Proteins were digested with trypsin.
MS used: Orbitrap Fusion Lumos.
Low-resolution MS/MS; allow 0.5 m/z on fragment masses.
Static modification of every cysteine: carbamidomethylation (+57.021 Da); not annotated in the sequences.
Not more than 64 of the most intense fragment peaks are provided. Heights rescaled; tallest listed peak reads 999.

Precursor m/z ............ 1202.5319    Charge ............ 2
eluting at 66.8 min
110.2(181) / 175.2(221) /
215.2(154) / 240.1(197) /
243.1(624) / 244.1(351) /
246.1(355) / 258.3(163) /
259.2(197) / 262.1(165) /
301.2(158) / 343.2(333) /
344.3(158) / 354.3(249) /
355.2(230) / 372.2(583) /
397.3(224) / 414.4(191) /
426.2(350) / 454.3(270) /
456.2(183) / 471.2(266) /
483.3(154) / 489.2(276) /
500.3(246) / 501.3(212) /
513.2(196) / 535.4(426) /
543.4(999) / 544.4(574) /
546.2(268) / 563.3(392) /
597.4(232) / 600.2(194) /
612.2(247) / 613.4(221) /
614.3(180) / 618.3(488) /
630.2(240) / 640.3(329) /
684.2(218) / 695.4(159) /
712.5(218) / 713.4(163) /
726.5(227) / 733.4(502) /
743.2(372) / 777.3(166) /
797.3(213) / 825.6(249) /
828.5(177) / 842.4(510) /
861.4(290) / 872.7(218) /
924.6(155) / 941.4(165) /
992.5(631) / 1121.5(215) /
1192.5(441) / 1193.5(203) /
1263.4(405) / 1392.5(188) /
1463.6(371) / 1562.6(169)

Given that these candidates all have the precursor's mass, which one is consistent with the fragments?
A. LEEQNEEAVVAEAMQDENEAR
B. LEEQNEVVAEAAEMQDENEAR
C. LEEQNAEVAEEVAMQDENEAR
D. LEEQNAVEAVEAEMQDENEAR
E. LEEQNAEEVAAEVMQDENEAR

Choice B, LEEQNEVVAEAAEMQDENEAR. Counting the matched b and y ions gives 15 for A, 20 for B, 11 for C, 13 for D and 11 for E.

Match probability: 99%
Peak identities: y1 (175.2); y2 (246.1); y4 (489.2); y5 (618.3); y6 (733.4); y7 (861.4); y8 (992.5); y9 (1121.5); y10 (1192.5); y11 (1263.4); y12 (1392.5); y13 (1463.6); y14 (1562.6); b2 (243.1); b3 (372.2); b4 (500.3); b5 (614.3); b6 (743.2); b7 (842.4); b8 (941.4); y4-H2O (471.2); b3-H2O (354.3); b4-NH3 (483.3); b8-NH3 (924.6); a2 (215.2)